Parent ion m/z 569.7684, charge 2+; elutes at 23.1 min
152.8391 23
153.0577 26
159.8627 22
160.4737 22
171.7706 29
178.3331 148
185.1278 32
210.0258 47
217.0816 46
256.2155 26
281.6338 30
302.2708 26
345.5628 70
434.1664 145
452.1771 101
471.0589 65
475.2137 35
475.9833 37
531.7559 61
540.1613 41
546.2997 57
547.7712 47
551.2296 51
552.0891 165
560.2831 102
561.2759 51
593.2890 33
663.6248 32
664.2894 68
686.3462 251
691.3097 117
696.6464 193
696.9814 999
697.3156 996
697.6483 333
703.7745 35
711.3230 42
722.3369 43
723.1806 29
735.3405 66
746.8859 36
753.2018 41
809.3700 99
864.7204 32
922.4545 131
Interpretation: SELSESDMIK
Assignment confidence: probable
Modified residues: none
Monoisotopic mass: 1137.5224 Da
Precursor error: -0.1 ppm
Explained intensity: 6%
From protein: Redox-sensing transcriptional repressor Rex (rex, P60385)
Protein positions: 77-86
Neutral mass: 1137.522 Da
Residues the ladder does not order: S1-E2, E5-K10
Peak assignments: b2 at 217.0816 | y6 at 722.3369 | y7 at 809.3700 | y8 at 922.4545

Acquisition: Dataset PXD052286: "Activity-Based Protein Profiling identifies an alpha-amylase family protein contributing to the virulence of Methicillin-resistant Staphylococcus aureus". Taxonomy: Staphylococcus aureus. Conditions of this sample: strain: USA300 JE2; material: cells; medium: tryptic soy agar with 100 mM MgCl2; time: 24 h growth; extract: streptavidin enrichment of probe-labelled proteins. The sample was digested using trypsin. Mass spectrometer LTQ Orbitrap, fragmentation CID.